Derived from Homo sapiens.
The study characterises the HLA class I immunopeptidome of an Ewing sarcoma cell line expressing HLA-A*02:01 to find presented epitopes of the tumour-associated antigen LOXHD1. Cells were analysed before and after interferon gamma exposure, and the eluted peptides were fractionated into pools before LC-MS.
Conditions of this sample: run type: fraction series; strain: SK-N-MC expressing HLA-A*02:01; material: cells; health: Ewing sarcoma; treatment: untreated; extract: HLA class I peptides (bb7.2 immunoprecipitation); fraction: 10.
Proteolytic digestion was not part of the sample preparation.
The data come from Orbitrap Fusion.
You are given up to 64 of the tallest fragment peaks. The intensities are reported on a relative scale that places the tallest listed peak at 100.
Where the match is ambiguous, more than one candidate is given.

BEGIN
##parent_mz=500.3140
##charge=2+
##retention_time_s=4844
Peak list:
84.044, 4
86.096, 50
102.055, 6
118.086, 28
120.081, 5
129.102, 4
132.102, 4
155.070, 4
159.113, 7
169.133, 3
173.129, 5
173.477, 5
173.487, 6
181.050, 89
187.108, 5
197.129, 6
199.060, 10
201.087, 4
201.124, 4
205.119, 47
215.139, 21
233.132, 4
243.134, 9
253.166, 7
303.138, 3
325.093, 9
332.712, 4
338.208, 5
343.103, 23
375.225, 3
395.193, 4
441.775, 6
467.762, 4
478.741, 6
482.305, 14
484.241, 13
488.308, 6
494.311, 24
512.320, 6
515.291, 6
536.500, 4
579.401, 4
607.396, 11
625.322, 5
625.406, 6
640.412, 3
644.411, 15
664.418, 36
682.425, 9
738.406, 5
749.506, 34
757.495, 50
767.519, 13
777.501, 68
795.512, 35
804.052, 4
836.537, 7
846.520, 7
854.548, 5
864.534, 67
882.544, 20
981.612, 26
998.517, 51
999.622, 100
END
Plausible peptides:
1. ELLRIGLSV, 99%
Modifications: none
Elemental formula: C45H82N12O13
Precursor mass error: +1.0 ppm
Protein: T-complex protein 1 subunit theta (CCT8, P50990)
Location: 117-125
Taxon: Homo sapiens
Observed mass: 998.613 Da
Order not shown by the fragments: E1-L2
Matched peaks:
  118.09 y1
  205.12 y2
  375.23 y4
  488.31 y5
  644.41 y6
  757.50 y7
  243.13 b2
  512.32 b4
  625.41 b5
  682.43 b6
  795.51 b7
  882.54 b8
  441.78 b8^2+
  187.11 y2-H2O
  338.21 b3-H2O
  494.31 b4-H2O
  607.40 b5-H2O
  664.42 b6-H2O
  332.71 b6-H2O^2+
  777.50 b7-H2O
  864.53 b8-H2O
  102.06 a1
  215.14 a2
  767.52 a7
  854.55 a8
  999.62 precursor
  173.13 LS-CO internal
  201.12 LS internal
  84.04 imm. E-H2O
  86.10 imm. L/I